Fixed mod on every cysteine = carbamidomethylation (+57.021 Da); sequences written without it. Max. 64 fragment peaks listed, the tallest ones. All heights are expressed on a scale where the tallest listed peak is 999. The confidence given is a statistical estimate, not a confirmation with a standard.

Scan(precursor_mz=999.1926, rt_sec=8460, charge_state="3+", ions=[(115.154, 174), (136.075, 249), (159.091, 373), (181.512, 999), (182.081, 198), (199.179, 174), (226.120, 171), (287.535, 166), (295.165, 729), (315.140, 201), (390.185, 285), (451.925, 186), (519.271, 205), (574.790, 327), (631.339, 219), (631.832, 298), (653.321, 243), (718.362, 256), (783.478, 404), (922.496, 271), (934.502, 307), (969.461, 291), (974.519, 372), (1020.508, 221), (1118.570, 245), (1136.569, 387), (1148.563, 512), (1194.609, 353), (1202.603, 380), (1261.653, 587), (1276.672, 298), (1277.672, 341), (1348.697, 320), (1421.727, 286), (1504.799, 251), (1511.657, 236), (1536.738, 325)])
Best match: IVHELDQGQQLSSIGVELVDNELAILY, good
PTMs: none
Chemical formula: C133H215N33O45
Monoisotopic mass: 2994.5550 Da
Precursor mass error: +0.3 ppm
Share of listed intensity explained: 34%
Bonds covered: 8 of 26
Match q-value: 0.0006
Source protein: Transcription elongation factor SPT6 (SUPT6H, Q7KZ85)
Species: Homo sapiens
Precursor neutral mass: 2994.556 Da
Peptide ends: one end was not made by the enzyme
Fragment matches:
182.081 → y1
295.165 → y2
1020.508 → b9
1148.563 → b10
574.790 → b10^2
1261.653 → b11
631.339 → b11^2
1348.697 → b12
718.362 → b13^2
1202.603 → b22^2
136.075 → immonium Y

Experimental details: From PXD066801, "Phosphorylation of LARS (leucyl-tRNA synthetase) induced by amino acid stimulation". The biological source of the sample is Homo sapiens. The study asks which post-translational modifications leucyl-tRNA synthetase (LARS) acquires when cells are stimulated with amino acids, linked to its lysosomal, mTORC1-activating role. FLAG-tagged LARS expressed in HEK293T cells was affinity-purified after 24 h amino acid starvation or after 1 h amino acid restimulation, and the LARS gel band was analysed for phosphorylation. Digested with trypsin. Mass spectrometer used: Orbitrap Eclipse.